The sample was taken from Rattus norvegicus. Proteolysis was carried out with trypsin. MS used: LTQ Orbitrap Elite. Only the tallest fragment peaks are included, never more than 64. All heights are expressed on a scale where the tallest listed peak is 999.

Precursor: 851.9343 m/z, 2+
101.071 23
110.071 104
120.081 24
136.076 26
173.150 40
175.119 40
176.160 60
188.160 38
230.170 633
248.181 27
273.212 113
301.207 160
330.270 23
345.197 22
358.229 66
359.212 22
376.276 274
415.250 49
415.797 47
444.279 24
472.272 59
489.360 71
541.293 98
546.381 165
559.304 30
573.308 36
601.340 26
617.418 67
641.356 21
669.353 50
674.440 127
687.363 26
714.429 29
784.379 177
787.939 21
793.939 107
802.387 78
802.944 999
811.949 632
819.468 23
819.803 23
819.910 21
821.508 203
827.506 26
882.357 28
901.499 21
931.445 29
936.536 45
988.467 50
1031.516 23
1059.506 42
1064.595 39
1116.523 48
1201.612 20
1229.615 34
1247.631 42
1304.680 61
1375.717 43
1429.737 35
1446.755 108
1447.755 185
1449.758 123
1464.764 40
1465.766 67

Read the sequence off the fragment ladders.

Neutral mass 1701.854 Da (precursor m/z 851.9343, 2+).

y series read C-terminus first; origin at water plus a proton (19.018):
y1 376.276: +357.258 = K(+229.16)
y2 489.360: +113.084 = L/I
y3 546.381: +57.021 = G
y4 617.418: +71.037 = A
y5 674.440: +57.022 = G
y6 821.508: +147.068 = F
y7 936.536: +115.028 = D
y8 1064.595: +128.059 = Q
MH+ - last y ion: 638.27 = an open gap

Reading from the N-terminal end, the b series starts at a proton (1.007):
b1 301.207: +300.200 = A with the terminal +229.16
b2 358.229: +57.022 = G
b3 415.250: +57.021 = G
b4 472.272: +57.022 = G
b? 882.357: +410.085 = an open gap

Given the precursor mass, the b ion at 472.272 and the y ion at 1064.595 break bonds that are 167.00 apart: S(+79.97)

The match is [TMT6plex]-AGGGS[Phospho]QDFGAGLK[TMT6plex] (calculated mass 1701.849 Da). Note that the steps do not separate L from I.

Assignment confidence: 99%
Peaks accounted for:
| m/z | ion |
|---|---|
| 376.28 | y1+ +K[TMT6plex] |
| 489.36 | y2+ +L |
| 546.38 | y3+ +G |
| 617.42 | y4+ +A |
| 674.44 | y5+ +G |
| 821.51 | y6+ +F |
| 936.54 | y7+ +D |
| 1064.60 | y8+ +Q |
| 301.21 | b1+ +[TMT6plex]-A |
| 358.23 | b2+ +G |
| 415.25 | b3+ +G |
| 472.27 | b4+ +G |
| 882.36 | b7+ +S[Phospho]QD |
| 1304.68 | y12-H3PO4+ |
| 541.29 | b5-H3PO4+ |
| 669.35 | b6-H3PO4+ |
| 784.38 | b7-H3PO4+ |
| 931.45 | b8-H3PO4+ |
| 988.47 | b9-H3PO4+ |
| 1059.51 | b10-H3PO4+ |
| 1116.52 | b11-H3PO4+ |
| 1229.62 | b12-H3PO4+ |
| 273.21 | a1+ |
| 444.28 | a4+ |
| 802.94 | p-H3PO4++ |
| 101.07 | imm. Q |
| 120.08 | imm. F |
| 230.17 | cleaved tag |